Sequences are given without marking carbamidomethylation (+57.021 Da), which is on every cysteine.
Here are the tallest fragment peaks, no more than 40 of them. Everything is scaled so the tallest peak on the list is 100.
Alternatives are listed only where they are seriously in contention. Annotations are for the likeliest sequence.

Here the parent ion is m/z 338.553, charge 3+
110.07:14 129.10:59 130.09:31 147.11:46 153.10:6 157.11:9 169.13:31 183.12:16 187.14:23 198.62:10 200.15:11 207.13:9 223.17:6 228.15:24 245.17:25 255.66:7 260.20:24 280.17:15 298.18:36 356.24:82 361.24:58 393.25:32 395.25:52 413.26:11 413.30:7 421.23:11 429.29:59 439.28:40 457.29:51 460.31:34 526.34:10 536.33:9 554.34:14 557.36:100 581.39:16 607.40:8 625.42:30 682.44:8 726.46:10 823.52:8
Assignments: 147.11: y1 +K, 260.20: y2 +L, 361.24: y3 +T, 460.31: y4 +V, 557.36: y5 +P, 228.15: b2 +RA, 356.24: b3 +K, 457.29: b4 +T, 554.34: b5 +P, 129.10: y1-H2O, 130.09: y1-NH3, 439.28: b4-H2O, 536.33: b5-H2O, 200.15: a2, 429.29: a4, 526.34: a5, 280.17: internal-TPV-H2O, 298.18: internal-TPV
Suggested sequence: RAKTPVTLK (confidence 0.99)
Elemental formula: C45H84N14O12 | Calculated monoisotopic mass: 1012.6393 Da | Cleavages seen: 7 of 8 | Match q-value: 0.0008 | Protein match: Lamina-associated polypeptide 2, isoforms beta/gamma (TMPO, P42167) | Residues: 205-213 | Organism: Homo sapiens | Residues the ladder does not order: R1-A2

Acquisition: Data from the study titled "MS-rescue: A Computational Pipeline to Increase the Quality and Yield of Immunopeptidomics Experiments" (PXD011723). Organism(s): Homo sapiens. The workflow contained no protease digestion step. The data come from Orbitrap Fusion Lumos.